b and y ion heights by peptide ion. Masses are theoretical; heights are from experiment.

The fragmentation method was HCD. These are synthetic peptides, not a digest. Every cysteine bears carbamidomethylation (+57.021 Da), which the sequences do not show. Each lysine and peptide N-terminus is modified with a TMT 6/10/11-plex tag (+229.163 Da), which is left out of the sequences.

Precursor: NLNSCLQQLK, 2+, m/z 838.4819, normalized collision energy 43
344.213 999 b1+
376.276 509 y1+
457.297 320 b2+
489.360 240 y2+
571.340 300 b3+
617.418 120 y3+
658.372 150 b4+
745.477 70 y4+
818.403 230 b5+
858.561 30 y5+
931.487 80 b6+
1018.592 10 y6+
1059.545 70 b7+
1105.624 10 y7+
1187.604 30 b8+

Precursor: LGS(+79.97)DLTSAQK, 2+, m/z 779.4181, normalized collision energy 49
343.254 999 b1+
376.276 719 y1+
400.276 480 b2+
504.334 290 y2+
575.371 180 y3+
662.403 150 y4+
763.451 60 y5+
876.535 50 y6+

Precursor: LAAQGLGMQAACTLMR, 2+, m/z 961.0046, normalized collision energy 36
175.119 380 y1+
306.159 71 y2+
343.254 880 b1+
414.291 928 b2+
419.243 71 y3+
485.328 595 b3+
520.291 71 y4+
613.387 547 b4+
670.409 452 b5+
680.322 71 y5+
751.359 143 y6+
783.493 452 b6+
822.396 166 y7+
840.514 452 b7+
950.455 238 y8+
971.555 333 b8+
1081.495 143 y9+
1099.613 262 b9+
1138.517 714 y10+
1170.650 166 b10+
1241.687 190 b11+
1251.601 238 y11+
1308.622 928 y12+
1401.718 95 b12+
1436.681 547 y13+
1502.766 71 b13+
1507.718 714 y14+
1578.755 999 y15+
1615.850 48 b14+
1746.890 166 b15+

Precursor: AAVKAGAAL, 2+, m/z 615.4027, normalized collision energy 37
132.102 20 y1+
203.139 40 y2+
301.207 340 b1+
372.244 350 b2+
414.789 340 b4++
450.308 290 b5++
471.313 290 b3+
478.818 529 b6++
514.337 999 b7++
549.855 689 b8++
759.493 160 y6+
828.571 20 b4+
858.561 90 y7+
929.598 160 y8+
956.629 10 b6+

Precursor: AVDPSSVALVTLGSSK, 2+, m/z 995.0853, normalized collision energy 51
301.207 949 b1+
376.276 100 y1+
400.276 320 b2+
463.308 60 y2+
515.303 999 b3+
550.340 30 y3+
607.361 60 y4+
612.355 30 b4+
699.387 50 b5+
720.445 20 y5+
786.419 120 b6+
821.493 20 y6+
885.488 40 b7+
956.525 40 b8+